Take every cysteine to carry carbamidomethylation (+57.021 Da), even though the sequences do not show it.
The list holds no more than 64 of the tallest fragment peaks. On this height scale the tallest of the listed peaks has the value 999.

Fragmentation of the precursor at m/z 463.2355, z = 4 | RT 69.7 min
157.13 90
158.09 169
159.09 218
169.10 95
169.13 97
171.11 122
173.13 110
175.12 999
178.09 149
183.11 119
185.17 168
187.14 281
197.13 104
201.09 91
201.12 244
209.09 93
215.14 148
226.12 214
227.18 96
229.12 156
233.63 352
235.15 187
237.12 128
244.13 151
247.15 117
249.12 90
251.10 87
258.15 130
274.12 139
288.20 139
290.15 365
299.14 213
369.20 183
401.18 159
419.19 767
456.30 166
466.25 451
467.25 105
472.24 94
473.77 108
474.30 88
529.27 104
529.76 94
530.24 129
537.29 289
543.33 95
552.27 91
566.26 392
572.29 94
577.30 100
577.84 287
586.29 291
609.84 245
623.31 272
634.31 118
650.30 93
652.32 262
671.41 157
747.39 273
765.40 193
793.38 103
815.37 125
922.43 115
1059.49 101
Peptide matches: {"IDKTFSVHENLFEDR": "90%"}
Mods: none; Chemical formula: C82H124N22O27; Mass error: +6.6 ppm; Bond coverage: 9 of 14; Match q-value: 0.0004; Stretches of unproven order: I1-D2, K3-V7
Peak labels: 175.12: y1, 419.19: y3, 566.26: y4, 290.15: y2, 586.29: b10^2, 201.12: a2, 158.09: y1-NH3, 401.18: y3-H2O, 229.12: b2, 530.24: y8^2, 922.43: y7, 529.27: b9^2, 793.38: y6, 1059.49: y8

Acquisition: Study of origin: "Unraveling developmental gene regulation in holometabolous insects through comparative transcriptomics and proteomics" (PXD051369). Sample species: Bombyx mori. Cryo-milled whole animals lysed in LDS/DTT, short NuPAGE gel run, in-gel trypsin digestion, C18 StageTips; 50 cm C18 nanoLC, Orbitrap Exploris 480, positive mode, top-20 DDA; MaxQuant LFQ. Recorded for this sample: material: whole animal; time: pupa, day 3 post-pupation; stage: pupa. The peptides come from proteins digested with trypsin. Measured on Orbitrap Exploris 480 (HCD).